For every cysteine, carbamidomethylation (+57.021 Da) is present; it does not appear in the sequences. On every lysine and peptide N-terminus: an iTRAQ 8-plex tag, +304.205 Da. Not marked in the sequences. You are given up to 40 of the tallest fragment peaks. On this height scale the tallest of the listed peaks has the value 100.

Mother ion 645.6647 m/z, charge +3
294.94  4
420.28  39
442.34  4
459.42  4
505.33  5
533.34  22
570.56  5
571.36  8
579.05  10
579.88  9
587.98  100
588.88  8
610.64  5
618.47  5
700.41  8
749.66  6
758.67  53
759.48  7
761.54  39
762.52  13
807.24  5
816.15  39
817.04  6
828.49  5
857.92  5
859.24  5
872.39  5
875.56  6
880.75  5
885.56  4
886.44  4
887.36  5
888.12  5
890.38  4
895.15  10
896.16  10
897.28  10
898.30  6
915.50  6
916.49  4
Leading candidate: DLLDNQSQEEQRR, probability 0.99
Elemental formula: C71[13C]7H131N26[15N]O30 | Calculated monoisotopic mass: 1933.9760 Da | Precursor error: -1.9 ppm | Matched intensity: 62% | Bonds covered: 5 of 12 | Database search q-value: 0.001 | Order not fixed by the main ion series: L3-D4, Q6-E10, Q11-R13
Annotated peaks: [(459.42, "y3"), (587.98, "y9++"), (758.67, "y12++"), (420.28, "b1"), (533.34, "b2"), (761.54, "b4"), (875.56, "b5"), (442.34, "y3-NH3"), (571.36, "y4-NH3"), (700.41, "y5-NH3"), (579.05, "y9-H2O++"), (505.33, "a2"), (618.47, "a3"), (762.52, "b4 isotope")]

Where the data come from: Organism(s): Rattus rattus. Digestion was done with trypsin. How were the spectra acquired? On LTQ Orbitrap Velos, using CID. Fragment masses are of low resolution, good to about 0.5 m/z.